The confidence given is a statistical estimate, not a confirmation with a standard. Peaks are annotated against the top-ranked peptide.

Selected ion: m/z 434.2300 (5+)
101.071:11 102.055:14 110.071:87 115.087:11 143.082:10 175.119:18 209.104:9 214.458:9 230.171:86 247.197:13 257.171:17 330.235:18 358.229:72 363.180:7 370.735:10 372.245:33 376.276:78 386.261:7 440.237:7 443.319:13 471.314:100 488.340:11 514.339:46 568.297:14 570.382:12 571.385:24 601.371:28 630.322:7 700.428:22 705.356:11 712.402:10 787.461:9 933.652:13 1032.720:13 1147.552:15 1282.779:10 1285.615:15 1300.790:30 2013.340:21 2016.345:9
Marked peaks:
175.119  y1
440.237  y3
568.297  y4
705.356  y5
1147.552  y8
358.229  b1
471.314  b2
330.235  a1
443.319  a2
101.071  Q immonium
110.071  H immonium
230.171  whole tag
Proposed peptide: (+229.16)-QLQAAAAHWQQHQQHR, 90%
Molecular formula: C91[13C]4H144N33[15N]O25
Monoisotopic mass: 2166.1146 Da
Precursor mass error: -0.5 ppm
Explained intensity: 48%
Bonds covered: 7 of 15
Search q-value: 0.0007
Protein match: YLP motif-containing protein 1 (YLPM1, P49750)
Measured neutral mass: 2166.114 Da

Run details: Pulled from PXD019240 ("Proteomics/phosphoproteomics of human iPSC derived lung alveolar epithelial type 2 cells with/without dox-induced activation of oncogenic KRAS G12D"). Organism of origin: Homo sapiens. Conditions of this sample: strain: iPSC line with NKX2-1 GFP and SFTPC tdTomato reporters; material: iPSC-derived alveolar epithelial type 2 cells; genotype: doxycycline-inducible KRAS G12D in AAVS1; extract: whole proteome; tmt mix: doxycycline vs vehicle. Digested with trypsin. Instrument for these spectra: Q Exactive HF-X. Charge deconvolution was applied to those fragments whose charge was readable.